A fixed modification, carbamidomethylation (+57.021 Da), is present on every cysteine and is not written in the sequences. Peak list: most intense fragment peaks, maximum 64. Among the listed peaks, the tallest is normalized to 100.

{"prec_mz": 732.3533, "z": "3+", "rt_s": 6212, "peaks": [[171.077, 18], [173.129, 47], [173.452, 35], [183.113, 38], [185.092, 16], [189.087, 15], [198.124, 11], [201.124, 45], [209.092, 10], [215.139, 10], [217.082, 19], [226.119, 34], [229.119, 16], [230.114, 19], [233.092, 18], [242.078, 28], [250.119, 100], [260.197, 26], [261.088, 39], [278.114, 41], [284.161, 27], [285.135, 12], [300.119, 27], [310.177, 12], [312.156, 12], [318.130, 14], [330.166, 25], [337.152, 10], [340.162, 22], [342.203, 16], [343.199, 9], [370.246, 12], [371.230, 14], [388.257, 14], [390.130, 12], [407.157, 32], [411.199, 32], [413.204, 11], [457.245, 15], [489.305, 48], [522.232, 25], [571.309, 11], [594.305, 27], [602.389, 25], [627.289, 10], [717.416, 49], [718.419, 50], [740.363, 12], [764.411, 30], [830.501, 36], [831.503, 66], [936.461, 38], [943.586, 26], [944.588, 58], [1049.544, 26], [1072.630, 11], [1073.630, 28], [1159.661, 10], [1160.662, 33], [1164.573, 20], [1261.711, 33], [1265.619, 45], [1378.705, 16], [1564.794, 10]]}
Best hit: NYEPQNALTDLGDGLHFYK (confidence 99%)
Calculated monoisotopic mass: 2194.0331 Da
Precursor mass error: +2.3 ppm
Intensity explained: 33%
Bond coverage: 11 of 18
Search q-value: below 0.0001
From protein: Release factor glutamine methyltransferase (prmC, Q8R619)
Residues: 259-277
Organism: Fusobacterium nucleatum
Observed mass: 2194.038 Da
Residues whose order the peaks leave open: N1-Y2, P4-A7, G12-D13, G14-L15, Y18-K19
Marked peaks: 250.119 = a2, 261.088 = b2-NH3, 278.114 = b2, 310.177 = y2, 312.156 = int. LTD-H2O, 330.166 = int. LTD, 340.162 = int. PQN, 390.130 = b3-NH3, 407.157 = b3, 411.199 = int. PQNA, 457.245 = y3, 594.305 = y4, 764.411 = y6, 936.461 = y8, 1049.544 = y9, 1164.573 = y10, 1265.619 = y11, 1378.705 = y12
Another precursor seems to contribute: VTTSELLDITQLK/2 at m/z 730.92, with 201.124 = b2, 260.197 = y2, 388.257 = y3, 489.305 = y4, 602.389 = y5, 717.416 = y6, 830.501 = y7, 943.586 = y8, 1072.630 = y9, 1159.661 = y10

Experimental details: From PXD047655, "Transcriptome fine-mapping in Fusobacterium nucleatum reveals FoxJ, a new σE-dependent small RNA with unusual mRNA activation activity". The sample material stems from Fusobacterium nucleatum subsp. nucleatum ATCC 23726. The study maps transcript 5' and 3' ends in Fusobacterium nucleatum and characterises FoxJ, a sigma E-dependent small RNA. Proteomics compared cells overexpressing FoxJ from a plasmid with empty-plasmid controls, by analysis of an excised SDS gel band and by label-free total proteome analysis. The sample: strain: ATCC 23726; material: cells; genome: NZ_CP028109.1. The sample was digested using trypsin. Acquisition: HCD on Orbitrap Fusion.